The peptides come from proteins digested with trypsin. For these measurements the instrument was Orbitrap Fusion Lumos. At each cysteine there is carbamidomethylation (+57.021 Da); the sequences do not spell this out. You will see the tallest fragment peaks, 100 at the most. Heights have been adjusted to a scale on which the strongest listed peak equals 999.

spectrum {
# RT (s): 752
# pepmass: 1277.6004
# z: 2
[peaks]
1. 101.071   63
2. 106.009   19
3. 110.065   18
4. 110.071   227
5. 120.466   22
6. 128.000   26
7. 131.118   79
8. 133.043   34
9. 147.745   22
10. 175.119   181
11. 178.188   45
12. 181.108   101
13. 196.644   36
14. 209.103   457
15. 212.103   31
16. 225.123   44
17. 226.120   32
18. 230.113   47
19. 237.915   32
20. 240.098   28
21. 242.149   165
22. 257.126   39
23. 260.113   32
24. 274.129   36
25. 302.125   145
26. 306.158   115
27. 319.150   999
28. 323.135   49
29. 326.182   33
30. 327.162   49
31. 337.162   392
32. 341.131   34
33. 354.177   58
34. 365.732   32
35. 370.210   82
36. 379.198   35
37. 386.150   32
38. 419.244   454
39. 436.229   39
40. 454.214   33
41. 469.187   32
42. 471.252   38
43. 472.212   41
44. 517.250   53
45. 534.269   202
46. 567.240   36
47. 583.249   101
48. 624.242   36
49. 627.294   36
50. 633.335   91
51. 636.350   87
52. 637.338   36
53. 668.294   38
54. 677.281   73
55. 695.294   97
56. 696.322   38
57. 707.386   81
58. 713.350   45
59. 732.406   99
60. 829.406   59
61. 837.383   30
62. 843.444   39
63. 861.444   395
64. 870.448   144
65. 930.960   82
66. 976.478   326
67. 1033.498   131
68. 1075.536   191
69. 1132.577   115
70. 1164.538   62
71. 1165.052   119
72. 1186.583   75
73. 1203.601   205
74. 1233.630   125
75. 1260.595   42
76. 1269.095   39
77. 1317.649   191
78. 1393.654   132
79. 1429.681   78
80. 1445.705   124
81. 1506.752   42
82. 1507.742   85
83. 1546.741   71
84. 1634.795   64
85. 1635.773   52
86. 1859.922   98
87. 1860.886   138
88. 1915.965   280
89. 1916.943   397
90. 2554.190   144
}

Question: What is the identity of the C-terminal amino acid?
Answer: It is arginine (R).

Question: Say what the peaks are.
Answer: {"175.119": "y1", "436.229": "y3", "636.350": "y5", "707.386": "y6", "870.448": "y7", "1033.498": "y8", "1132.577": "y9", "1233.630": "y10", "1393.654": "y11", "1506.752": "y12", "1634.795": "y13", "1859.922": "y16", "209.103": "b2", "337.162": "b3", "695.294": "b6", "1164.538": "y20-H2O(2+)", "1165.052": "y20-NH3(2+)", "319.150": "b3-H2O", "517.250": "b5-H2O", "677.281": "b6-H2O", "181.108": "a2", "1269.095": "p-NH3(2+)", "2554.190": "p", "226.120": "internal-PGA", "257.126": "internal-GAQ", "354.177": "internal-PGAQ", "370.210": "internal-GAQL", "386.150": "internal-CPGA", "627.294": "internal-PGAQLC", "101.071": "immonium Q", "110.071": "immonium H", "133.043": "immonium C(cam)"}

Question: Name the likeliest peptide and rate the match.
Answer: HAQPTCPGAQLCTVYYASLNFR 99%

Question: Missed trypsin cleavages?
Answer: No.